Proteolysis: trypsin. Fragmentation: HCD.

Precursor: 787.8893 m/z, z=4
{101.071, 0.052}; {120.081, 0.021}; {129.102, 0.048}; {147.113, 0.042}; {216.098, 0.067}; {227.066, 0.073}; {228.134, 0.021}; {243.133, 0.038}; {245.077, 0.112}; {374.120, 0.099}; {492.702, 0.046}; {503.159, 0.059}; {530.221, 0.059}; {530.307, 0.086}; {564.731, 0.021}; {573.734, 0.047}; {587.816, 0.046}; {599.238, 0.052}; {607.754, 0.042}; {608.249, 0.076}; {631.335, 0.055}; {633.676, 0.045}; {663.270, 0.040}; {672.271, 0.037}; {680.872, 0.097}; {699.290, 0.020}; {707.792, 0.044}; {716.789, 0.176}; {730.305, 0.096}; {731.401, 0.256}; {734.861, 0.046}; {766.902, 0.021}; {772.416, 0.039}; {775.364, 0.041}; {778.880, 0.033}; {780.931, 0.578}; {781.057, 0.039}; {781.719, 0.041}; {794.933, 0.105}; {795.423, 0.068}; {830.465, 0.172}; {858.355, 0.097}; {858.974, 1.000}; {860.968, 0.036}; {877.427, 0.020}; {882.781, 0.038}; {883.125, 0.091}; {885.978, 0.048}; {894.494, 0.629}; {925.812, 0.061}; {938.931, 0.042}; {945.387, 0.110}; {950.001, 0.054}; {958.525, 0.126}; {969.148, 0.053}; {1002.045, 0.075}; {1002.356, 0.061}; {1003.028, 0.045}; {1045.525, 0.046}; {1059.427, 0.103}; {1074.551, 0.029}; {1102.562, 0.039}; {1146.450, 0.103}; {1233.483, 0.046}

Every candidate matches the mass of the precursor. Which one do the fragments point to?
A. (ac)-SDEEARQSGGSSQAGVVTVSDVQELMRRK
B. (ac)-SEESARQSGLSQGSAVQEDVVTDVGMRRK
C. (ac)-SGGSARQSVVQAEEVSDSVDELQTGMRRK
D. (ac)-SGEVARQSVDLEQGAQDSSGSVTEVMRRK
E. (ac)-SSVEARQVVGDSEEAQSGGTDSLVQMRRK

(A)

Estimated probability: 99%
Fragment ions: 101.071: Imm-Q, 129.102: y_1-H2O, 147.113: y_1, 216.098: internal QS, 227.066: b_2-H2O, 228.134: internal VQ, 243.133: internal EL, 245.077: b_2, 374.120: b_3, 492.702: b_9-H2O 2+, 503.159: b_4, 530.221: b_10 2+, 530.307: y_8 2+, 564.731: b_11-H2O 2+, 573.734: b_11 2+, 587.816: y_9 2+, 608.249: b_12-H2O 2+, 631.335: y_10 2+, 672.271: b_13-H2O 2+, 680.872: y_11 2+, 707.792: b_14-H2O 2+, 716.789: b_14 2+, 730.305: b_6, 731.401: y_12 2+, 772.416: y_13-NH3 2+, 780.931: y_13 2+, 830.465: y_14 2+, 858.355: b_7, 858.974: y_15 2+, 882.781: y_25 3+, 885.978: y_16-NH3 2+, 894.494: y_16 2+, 925.812: y_26 3+, 945.387: b_8, 950.001: y_17-NH3 2+, 958.525: y_17 2+, 1002.045: y_18 2+, 1059.427: b_10, 1102.562: y_21 2+, 1146.450: b_11, 1233.483: b_12